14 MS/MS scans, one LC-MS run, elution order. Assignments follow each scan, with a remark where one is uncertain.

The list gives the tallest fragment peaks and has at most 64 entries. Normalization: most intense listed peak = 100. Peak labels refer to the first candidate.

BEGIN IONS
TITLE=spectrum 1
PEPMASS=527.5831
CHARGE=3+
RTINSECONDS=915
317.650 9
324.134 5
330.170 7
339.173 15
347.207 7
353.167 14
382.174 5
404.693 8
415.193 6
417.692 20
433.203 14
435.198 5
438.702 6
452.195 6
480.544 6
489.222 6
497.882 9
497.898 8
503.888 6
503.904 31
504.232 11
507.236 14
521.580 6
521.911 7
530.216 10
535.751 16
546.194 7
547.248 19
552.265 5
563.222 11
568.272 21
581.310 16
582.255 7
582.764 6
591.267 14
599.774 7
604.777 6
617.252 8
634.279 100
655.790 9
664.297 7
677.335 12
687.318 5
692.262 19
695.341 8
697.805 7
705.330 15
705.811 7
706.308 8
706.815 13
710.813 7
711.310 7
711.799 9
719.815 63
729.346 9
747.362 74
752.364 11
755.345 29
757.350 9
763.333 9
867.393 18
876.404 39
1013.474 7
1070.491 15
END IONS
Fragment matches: {"y3 +EER": 433.20, "y4 +N": 547.25, "y5 +S": 634.28, "y6 +L": 747.36, "y7 +E": 876.40, "y7++": 438.70, "y8 +H": 1013.47, "y8++": 507.24, "y9 +G": 1070.49, "y9++": 535.75, "y10++ +Q": 599.77, "y11++ +E": 664.30, "y12++ +T(-18.01)": 705.81, "y13++ +V": 755.35, "y13+++": 503.90, "b6": 568.27, "b7 +H": 705.33, "b7++": 353.17, "b8++ +E": 417.69, "y3-H2O": 415.19, "y4-NH3": 530.22, "y5-NH3": 617.25, "y6-H2O": 729.35, "y10-NH3++": 591.27, "y11-NH3++": 655.79, "b7-H2O": 687.32, "a7": 677.34, "prec-H2O+++": 521.58, "prec-NH3+++": 521.91, "y12++ isotope": 706.31, "y12++ 2nd isotope": 706.82}
Candidate peptides:
- AVT(-18.01)EQGHELSNEER | 0.85
Theoretical neutral mass: 1579.7227 Da
Organism: Homo sapiens
Order not shown by the fragments: E12-R14

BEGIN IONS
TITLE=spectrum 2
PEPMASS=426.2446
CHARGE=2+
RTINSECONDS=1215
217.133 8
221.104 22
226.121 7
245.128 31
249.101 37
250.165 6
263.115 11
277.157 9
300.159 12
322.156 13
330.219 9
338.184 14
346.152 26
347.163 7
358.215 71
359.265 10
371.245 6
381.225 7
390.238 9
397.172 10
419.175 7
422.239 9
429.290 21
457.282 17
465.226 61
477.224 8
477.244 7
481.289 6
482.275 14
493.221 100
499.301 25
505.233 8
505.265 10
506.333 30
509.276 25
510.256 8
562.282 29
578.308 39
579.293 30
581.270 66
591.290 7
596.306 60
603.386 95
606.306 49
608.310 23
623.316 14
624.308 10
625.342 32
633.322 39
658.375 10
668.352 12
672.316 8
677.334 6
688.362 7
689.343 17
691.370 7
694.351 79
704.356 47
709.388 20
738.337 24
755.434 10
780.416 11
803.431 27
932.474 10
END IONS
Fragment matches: none
Candidate peptides: unknown

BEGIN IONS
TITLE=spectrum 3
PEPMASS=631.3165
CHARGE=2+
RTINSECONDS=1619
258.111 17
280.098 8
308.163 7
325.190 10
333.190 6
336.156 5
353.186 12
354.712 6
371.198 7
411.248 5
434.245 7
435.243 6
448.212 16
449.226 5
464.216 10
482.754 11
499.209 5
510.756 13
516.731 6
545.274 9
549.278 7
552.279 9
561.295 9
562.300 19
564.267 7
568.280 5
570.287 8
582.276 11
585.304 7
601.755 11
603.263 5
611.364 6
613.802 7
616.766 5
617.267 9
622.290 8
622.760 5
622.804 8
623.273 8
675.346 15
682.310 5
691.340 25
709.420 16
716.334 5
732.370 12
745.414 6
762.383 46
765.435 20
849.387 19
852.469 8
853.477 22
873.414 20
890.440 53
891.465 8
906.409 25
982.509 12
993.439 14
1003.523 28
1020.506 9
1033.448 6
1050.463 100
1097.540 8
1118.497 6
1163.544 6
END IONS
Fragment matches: {"y3 +C(+71.04)LK": 434.25, "y4 +Q": 562.30, "y5 +E": 691.34, "y6 +A": 762.38, "y7 +Q": 890.44, "y8 +I": 1003.52, "b2 +EQ": 258.11, "b3 +I": 371.20, "b5 +QA": 570.29, "y4-NH3": 545.27, "y7-NH3": 873.41, "b3-H2O": 353.19, "b5-H2O": 552.28, "b6-NH3": 682.31}
Candidate peptides:
- EQIQAEQC(+71.04)LK as its M+1 isotope | 0.99
Theoretical neutral mass: 1259.6180 Da
Organism: Homo sapiens
Order not shown by the fragments: E1-Q2, C8-K10

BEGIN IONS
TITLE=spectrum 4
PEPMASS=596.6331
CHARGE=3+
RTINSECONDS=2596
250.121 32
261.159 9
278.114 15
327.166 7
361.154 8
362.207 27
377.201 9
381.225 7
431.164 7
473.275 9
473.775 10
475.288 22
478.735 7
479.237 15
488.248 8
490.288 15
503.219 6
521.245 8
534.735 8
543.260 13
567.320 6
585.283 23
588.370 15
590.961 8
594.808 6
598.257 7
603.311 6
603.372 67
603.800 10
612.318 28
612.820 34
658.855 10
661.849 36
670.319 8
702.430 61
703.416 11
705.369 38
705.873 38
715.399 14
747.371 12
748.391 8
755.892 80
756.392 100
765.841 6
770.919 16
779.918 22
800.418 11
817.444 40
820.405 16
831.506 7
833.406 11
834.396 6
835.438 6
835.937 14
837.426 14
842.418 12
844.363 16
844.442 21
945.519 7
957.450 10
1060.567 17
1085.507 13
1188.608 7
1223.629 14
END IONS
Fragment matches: {"y2 +NK": 261.16, "y3 +T": 362.21, "y4 +L": 475.29, "y5 +L": 588.37, "y7 +NN(+0.98)": 817.44, "y8++ +K": 473.28, "y9 +D": 1060.57, "y10 +Y": 1223.63, "y10++": 612.32, "y11++ +V": 661.85, "y12++ +S": 705.37, "y13++ +T": 755.89, "y14++ +Y": 837.43, "b2 +NY": 278.11, "y7-NH3": 800.42, "y10-H2O++": 603.31, "y10-NH3++": 603.80, "b3-H2O": 361.15, "b9-NH3++": 534.74, "a2": 250.12, "prec-NH3+++": 590.96, "y8++ isotope": 473.78, "y10++ isotope": 612.82, "y12++ isotope": 705.87, "y13++ isotope": 756.39}
Candidate peptides:
- NYTSVYDKNN(+0.98)LLTNK | 0.70
- NYTSVYDKN(+0.98)NLLTNK | 0.30
Positional isomers that this scan does not fully resolve.
Organism: Homo sapiens

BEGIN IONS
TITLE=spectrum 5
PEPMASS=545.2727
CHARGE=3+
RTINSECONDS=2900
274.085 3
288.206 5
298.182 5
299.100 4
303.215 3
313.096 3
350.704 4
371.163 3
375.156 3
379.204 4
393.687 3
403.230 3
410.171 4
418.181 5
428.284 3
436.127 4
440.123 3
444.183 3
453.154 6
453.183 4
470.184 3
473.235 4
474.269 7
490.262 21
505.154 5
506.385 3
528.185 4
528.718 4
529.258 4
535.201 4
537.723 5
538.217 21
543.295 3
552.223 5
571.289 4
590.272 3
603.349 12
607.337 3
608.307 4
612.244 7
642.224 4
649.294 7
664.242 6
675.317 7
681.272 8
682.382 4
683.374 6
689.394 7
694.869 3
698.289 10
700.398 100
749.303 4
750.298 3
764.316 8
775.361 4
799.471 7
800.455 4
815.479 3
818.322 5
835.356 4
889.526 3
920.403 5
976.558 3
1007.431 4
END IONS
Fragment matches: none
Candidate peptides: not identified

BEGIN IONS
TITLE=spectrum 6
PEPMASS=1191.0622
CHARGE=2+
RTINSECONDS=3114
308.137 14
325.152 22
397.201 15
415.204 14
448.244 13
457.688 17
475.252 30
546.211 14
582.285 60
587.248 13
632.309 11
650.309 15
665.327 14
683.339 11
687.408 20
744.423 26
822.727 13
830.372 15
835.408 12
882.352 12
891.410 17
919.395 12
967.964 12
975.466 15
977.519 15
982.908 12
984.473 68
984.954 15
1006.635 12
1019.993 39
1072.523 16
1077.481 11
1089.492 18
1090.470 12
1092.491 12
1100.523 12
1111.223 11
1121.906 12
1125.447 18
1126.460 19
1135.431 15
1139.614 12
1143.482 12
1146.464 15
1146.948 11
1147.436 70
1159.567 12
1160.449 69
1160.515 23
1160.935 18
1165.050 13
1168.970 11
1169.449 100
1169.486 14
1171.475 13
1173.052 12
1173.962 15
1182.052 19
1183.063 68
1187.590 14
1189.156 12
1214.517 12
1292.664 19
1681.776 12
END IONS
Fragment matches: none
Candidate peptides: unassigned

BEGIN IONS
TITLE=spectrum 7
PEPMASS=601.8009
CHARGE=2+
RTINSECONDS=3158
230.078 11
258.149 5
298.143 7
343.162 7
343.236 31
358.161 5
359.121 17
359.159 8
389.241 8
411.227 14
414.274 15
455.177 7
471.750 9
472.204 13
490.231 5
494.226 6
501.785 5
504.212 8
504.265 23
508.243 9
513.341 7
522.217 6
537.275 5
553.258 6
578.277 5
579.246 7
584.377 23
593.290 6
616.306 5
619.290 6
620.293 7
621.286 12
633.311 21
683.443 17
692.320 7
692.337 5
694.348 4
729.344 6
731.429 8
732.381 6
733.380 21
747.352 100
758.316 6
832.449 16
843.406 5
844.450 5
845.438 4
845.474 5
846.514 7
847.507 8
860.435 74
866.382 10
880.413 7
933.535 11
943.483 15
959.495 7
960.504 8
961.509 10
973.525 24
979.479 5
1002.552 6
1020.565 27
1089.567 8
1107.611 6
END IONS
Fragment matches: {"y3 +LEK": 389.24, "y4 +D": 504.27, "y5 +E": 633.31, "y6 +N": 747.35, "y7 +L": 860.44, "y8 +L": 973.53, "b2 +N(+0.98)N": 230.08, "b3 +L": 343.16, "y2-H2O": 258.15, "y6-H2O": 729.34, "y7-NH3": 843.41, "b5-NH3": 553.26, "prec-NH3++": 593.29, "int EDL": 358.16, "int NED": 359.12, "int LNED": 472.20}
Candidate peptides:
- N(+0.98)NLLNEDLEK | 0.55
- NN(+0.98)LLNEDLEK | 0.40
Positional isomers that this scan does not fully resolve.
Organism: Homo sapiens

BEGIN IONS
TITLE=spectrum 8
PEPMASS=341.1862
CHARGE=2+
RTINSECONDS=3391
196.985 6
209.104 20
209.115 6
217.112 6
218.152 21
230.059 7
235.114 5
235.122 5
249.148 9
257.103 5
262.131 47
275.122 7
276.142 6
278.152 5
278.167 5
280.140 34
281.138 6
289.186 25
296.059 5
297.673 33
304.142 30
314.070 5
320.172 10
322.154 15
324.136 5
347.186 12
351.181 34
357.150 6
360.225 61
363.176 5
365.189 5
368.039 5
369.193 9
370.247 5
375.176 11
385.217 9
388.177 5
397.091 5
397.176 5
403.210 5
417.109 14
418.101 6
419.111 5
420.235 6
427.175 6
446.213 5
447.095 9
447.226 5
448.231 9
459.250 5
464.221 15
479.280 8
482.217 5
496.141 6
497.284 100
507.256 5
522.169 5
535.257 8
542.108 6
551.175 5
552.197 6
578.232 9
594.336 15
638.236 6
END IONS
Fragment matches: {"y2 +AK": 218.15, "y3 +A": 289.19, "y4 +A": 360.23, "y5 +H": 497.28, "y5++": 249.15, "y6 +P": 594.34, "y6++": 297.67, "b3 +SPH": 322.15, "b5 +AA": 464.22, "b6 +A": 535.26, "b3-H2O": 304.14, "b4-H2O": 375.18, "b5-H2O": 446.21, "int HA": 209.10, "int PH": 235.12, "int HAA": 280.14, "int PHAAA": 448.23}
Candidate peptides:
- SPHAAAK | 0.99
Theoretical neutral mass: 680.3606 Da
Organism: Homo sapiens
Order not shown by the fragments: none

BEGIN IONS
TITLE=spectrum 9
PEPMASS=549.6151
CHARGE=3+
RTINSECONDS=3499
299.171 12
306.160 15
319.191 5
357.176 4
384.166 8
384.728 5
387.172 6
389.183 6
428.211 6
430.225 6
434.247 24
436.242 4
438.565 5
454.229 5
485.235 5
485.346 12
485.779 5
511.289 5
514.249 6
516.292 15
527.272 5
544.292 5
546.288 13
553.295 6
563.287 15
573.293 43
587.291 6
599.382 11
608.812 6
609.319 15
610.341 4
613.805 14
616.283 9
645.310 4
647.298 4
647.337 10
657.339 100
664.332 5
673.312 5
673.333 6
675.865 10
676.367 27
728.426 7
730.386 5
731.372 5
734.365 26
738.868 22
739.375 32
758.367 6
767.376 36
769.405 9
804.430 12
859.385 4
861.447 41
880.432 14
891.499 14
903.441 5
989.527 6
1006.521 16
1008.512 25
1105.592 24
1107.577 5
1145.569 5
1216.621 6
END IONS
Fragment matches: {"y3 +C(+71.04)LK": 434.25, "y4 +E": 563.29, "y5 +L": 676.37, "y6 +Q": 804.43, "y7 +G": 861.45, "y8 +F": 1008.51, "y9 +H": 1145.57, "y9++": 573.29, "y10 +A": 1216.62, "y10++": 608.81, "y11++ +P": 657.34, "y12++ +Y": 738.87, "y13++ +G": 767.38, "y13-H2O++": 758.37, "int GQL": 299.17, "int GYPA": 389.18, "y12++ isotope": 739.38}
Candidate peptides:
- LGYPAHFGQLEC(+71.04)LK | 0.99
Theoretical neutral mass: 1645.8286 Da
Organism: Homo sapiens
Order not shown by the fragments: C12-K14

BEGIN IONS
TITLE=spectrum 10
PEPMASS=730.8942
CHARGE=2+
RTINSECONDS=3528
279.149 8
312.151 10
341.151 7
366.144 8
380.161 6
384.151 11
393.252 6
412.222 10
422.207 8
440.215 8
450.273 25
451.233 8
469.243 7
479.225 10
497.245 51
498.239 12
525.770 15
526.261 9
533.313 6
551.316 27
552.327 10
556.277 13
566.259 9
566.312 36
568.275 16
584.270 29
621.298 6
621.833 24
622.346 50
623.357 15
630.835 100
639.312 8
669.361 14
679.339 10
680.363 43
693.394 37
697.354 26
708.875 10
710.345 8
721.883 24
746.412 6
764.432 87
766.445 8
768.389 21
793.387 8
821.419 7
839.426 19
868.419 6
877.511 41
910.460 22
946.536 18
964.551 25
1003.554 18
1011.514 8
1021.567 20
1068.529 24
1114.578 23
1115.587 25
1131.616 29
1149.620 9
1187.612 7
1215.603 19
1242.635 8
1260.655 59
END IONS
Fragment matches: {"y3 +FVK": 393.25, "y4 +G": 450.27, "y5 +T": 551.32, "y6 +A": 622.35, "y7 +A": 693.39, "y8 +A": 764.43, "y9 +I": 877.51, "y10 +S": 964.55, "y11 +G": 1021.57, "y13 +GA": 1149.62, "y14 +E(-18.01)": 1260.66, "y14++": 630.84, "y15++ +V": 680.36, "b3 +TVE(-18.01)": 312.15, "b5 +GA": 440.22, "b6 +G": 497.25, "b7 +S": 584.27, "b8 +I": 697.35, "b9 +A": 768.39, "b10 +A": 839.43, "b11 +A": 910.46, "b12 +T": 1011.51, "b13 +G": 1068.53, "b14 +F": 1215.60, "y5-H2O": 533.31, "y8-H2O": 746.41, "y10-H2O": 946.54, "y11-H2O": 1003.55, "y13-H2O": 1131.62, "y13-H2O++": 566.31, "y14-H2O": 1242.64, "y14-H2O++": 621.83, "b5-H2O": 422.21, "b6-H2O": 479.23, "b7-H2O": 566.26, "b8-H2O": 679.34, "b10-H2O": 821.42, "a5": 412.22, "a6": 469.24, "a7": 556.28, "a8": 669.36, "a14": 1187.61, "prec-H2O++": 721.88}
Candidate peptides:
- TVE(-18.01)GAGSIAAATGFVK | 0.80

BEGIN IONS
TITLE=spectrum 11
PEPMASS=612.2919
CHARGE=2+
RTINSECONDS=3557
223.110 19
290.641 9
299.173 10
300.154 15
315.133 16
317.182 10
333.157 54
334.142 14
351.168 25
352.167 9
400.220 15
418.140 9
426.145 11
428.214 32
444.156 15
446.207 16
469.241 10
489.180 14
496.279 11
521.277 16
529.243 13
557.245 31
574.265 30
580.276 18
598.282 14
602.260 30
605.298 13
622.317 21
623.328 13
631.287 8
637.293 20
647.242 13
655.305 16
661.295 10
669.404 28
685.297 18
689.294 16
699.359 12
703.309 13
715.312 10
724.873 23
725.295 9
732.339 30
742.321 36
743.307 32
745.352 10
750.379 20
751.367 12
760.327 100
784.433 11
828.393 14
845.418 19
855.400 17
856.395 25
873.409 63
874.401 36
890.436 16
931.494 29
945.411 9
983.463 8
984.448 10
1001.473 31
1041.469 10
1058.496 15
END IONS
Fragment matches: {"y2 +GF": 223.11, "y3 +Q": 351.17, "y5 +GL": 521.28, "y6 +T": 622.32, "b3 +LAD": 300.15, "b4 +Q": 428.21, "b5 +C(+71.04)": 602.26, "b6 +T": 703.31, "b7 +G": 760.33, "b8 +L": 873.41, "b9 +Q": 1001.47, "b10 +G": 1058.50, "y3-H2O": 333.16, "y3-NH3": 334.14, "y6-NH3": 605.30, "b6-H2O": 685.30, "b7-H2O": 742.32, "b7-NH3": 743.31, "b8-H2O": 855.40, "b8-NH3": 856.40, "b9-H2O": 983.46, "b9-NH3": 984.45, "b10-NH3": 1041.47, "a4": 400.22, "a5": 574.27, "a7": 732.34, "a8": 845.42, "int GLQ": 299.17, "int ADQ": 315.13, "int DQC(+71.04)": 418.14, "int C(+71.04)TGL": 446.21}
Candidate peptides:
- LADQC(+71.04)TGLQGF | 0.99
Theoretical neutral mass: 1222.5652 Da
Order not shown by the fragments: L1-D3

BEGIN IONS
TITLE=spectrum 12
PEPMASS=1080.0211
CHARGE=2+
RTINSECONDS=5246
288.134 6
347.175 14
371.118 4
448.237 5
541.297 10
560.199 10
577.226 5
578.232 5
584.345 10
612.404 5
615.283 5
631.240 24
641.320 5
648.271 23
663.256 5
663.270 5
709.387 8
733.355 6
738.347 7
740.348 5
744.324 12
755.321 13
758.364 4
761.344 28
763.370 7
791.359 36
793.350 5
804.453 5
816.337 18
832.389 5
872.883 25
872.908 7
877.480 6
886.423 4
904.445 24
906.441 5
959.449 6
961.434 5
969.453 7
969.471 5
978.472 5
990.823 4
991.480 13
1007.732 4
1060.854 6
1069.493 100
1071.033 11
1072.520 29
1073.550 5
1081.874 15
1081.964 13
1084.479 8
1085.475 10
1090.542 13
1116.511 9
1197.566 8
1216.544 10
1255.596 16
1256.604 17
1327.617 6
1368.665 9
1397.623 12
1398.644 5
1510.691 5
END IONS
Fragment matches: {"y6": 738.35, "y9 +PSF": 1069.49, "y11 +SV": 1255.60, "y12 +I": 1368.67, "b5": 541.30, "b7 +C(+47.98)V": 791.36, "b8 +I": 904.45, "b9 +S": 991.48, "b10 +V": 1090.54, "b8-H2O": 886.42, "b10-H2O": 1072.52, "b12-H2O": 1256.60, "a7": 763.37}
Candidate peptides:
- KPVTDC(+47.98)VISVPSFFTDAER | 0.40

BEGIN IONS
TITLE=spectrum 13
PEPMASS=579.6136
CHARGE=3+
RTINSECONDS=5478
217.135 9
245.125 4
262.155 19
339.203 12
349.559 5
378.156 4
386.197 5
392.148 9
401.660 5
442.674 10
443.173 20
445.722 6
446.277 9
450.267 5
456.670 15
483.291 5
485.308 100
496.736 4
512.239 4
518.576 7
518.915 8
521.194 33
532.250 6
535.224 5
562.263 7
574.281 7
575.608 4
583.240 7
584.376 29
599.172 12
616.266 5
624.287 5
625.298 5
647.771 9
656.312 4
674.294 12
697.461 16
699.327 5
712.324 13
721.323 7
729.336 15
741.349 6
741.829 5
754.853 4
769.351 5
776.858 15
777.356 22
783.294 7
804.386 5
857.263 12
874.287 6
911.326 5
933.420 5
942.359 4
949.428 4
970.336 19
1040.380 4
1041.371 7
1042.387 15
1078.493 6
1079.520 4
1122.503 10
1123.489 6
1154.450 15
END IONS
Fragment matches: {"y4": 485.31, "y5 +V": 584.38, "y6 +I": 697.46, "y9 +NE(+52.91)E": 1122.50, "y12++ +PFW": 776.86, "b7": 911.33, "int PQI": 339.20, "y12++ isotope": 777.36}
Candidate peptides:
- ALPFWNEEIVPQIK with an iron(III) ion in place of three protons (+52.911 Da); the site is not settled | 0.40

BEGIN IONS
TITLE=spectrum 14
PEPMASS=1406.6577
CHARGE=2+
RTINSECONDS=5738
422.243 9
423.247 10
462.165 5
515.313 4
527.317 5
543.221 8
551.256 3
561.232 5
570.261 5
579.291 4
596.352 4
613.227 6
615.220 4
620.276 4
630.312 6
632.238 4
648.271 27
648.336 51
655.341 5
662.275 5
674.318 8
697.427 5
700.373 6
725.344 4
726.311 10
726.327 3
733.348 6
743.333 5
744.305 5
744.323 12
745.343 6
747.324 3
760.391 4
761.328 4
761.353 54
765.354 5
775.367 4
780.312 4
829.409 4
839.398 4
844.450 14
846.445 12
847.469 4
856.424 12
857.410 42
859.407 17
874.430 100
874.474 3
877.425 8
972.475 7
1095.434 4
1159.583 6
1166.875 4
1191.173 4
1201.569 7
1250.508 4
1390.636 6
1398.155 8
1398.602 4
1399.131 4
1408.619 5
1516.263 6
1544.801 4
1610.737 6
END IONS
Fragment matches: {"y3 +QFK": 422.24, "y5 +PE": 648.34, "y7 +PV": 844.45, "y14": 1610.74, "b6": 648.27, "b7 +L": 761.35, "b8 +I": 874.43, "b11 +PTE": 1201.57, "b7-H2O": 743.33, "b7-NH3": 744.32, "b8-H2O": 856.42, "b8-NH3": 857.41, "int SEMN": 462.17}
Candidate peptides:
- SSEMNVLIPTEGGDFNEFPVPEQFK as its M+1 isotope | 0.65
- SSEMNVLIPTEGGDFN(+0.98)EFPVPEQFK | 0.15
The extra dalton could be deamidation or an isotope peak.

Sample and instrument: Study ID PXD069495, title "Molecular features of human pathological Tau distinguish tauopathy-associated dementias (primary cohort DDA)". The sample originates from Homo sapiens. The sample: material: cerebral cortex; clinical group: chronic traumatic encephalopathy; extract: sarkosyl-insoluble fraction. For digestion, trypsin was used. Spectra were acquired on timsTOF Pro.